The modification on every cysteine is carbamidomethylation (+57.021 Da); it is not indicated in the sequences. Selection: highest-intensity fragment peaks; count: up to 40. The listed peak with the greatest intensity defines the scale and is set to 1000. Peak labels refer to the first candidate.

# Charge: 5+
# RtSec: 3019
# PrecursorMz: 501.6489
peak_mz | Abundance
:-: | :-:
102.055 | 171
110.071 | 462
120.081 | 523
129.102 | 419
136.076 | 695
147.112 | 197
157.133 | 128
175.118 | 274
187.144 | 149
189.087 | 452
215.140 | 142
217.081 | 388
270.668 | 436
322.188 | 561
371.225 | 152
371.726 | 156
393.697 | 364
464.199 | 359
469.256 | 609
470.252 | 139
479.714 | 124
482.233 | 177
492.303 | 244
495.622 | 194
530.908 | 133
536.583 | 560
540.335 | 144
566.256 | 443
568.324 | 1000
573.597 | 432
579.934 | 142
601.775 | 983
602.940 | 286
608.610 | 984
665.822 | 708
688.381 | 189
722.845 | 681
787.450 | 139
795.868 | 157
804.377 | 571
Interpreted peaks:
175.12	y1
393.70	y5^2
566.26	y8^2
601.78	y9^2
665.82	y10^2
722.85	y11^2
482.23	y11^3
804.38	y12^2
536.58	y12^3
608.61	y14^3
322.19	b3
469.26	b4
568.32	b5
795.87	y12-NH3^2
157.13	a2
189.09	int SE-CO
217.08	int SE
102.06	imm. E
110.07	imm. H
120.08	imm. F
136.08	imm. Y
Proposed sequence: ALHFVISEYNKATEDEYYRR [0.99]
Mods: none
Formula: C113H166N30O35
Cleavages seen: 11 of 19
Protein match: Cystatin-SA (CST2, P09228)
Organism: Homo sapiens
Neutral mass: 2503.208 Da

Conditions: Source species: Homo sapiens. Protein digestion was performed with trypsin. MS/MS fragmentation: HCD.